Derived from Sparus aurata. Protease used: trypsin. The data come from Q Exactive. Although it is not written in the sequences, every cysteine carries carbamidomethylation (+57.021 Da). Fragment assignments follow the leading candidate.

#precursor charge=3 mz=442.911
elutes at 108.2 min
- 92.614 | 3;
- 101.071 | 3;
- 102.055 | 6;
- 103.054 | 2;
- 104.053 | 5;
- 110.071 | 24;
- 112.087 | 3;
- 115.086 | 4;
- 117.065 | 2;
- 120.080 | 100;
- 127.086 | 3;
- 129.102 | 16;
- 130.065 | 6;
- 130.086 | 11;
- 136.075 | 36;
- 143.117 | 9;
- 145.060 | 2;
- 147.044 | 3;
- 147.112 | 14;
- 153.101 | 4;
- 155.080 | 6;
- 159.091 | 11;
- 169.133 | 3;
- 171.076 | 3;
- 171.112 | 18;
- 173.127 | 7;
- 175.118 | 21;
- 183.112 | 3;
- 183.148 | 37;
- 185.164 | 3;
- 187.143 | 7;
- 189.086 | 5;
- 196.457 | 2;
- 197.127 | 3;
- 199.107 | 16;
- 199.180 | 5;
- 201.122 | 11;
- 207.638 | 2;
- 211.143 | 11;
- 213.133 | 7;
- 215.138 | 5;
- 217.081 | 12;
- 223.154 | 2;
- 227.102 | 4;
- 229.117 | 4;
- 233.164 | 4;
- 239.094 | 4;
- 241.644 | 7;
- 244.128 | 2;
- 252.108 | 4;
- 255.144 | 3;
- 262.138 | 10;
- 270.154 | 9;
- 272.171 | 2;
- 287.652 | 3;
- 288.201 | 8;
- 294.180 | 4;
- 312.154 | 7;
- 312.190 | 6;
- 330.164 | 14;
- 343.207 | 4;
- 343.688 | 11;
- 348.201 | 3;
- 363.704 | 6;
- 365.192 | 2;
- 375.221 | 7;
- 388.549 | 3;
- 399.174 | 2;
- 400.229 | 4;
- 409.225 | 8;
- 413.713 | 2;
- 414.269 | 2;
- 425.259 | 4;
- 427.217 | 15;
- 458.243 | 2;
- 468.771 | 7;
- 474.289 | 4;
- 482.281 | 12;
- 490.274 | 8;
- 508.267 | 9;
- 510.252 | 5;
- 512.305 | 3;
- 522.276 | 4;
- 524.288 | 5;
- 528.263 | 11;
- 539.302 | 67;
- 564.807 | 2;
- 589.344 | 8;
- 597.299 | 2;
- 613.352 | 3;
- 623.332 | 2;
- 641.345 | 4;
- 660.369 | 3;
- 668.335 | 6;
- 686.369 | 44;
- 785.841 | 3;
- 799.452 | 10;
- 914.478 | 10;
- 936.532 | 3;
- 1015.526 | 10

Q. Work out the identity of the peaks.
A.
y1+ +R	175.118
y2+ +I	288.201
y3+ +H	425.259
y3++	213.133
y4+ +G	482.281
y4++	241.644
y5+ +G	539.302
y5++	270.154
y6+ +F	686.369
y6++	343.688
y7+ +I	799.452
y7++	400.229
y8+ +D	914.478
y9+ +T	1015.526
y9++	508.267
y10++ +I	564.807
y11+++ +P	409.225
b2+ +TP	199.107
b3+ +I	312.190
b5+ +TD	528.263
b6+ +I	641.345
y5-NH3+	522.276
b3-H2O+	294.180
b5-H2O+	510.252
b6-H2O+	623.332
a2+	171.112
a6+	613.352
PI-CO internal	183.148
IT-CO internal	187.143
TD-CO internal	189.086
IT-H2O internal	197.127
DI-CO internal	201.122
PI internal	211.143
IT internal	215.138
TD internal	217.081
DI internal	229.117
GGH internal	252.108
ITD-H2O internal	312.154
ITD internal	330.164
GGHI internal	365.192
FGGH internal	399.174
PITD internal	427.217
immonium H	110.071
immonium R-NH3	112.087
immonium F	120.080

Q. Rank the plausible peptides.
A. TPITDIFGGHIR 99%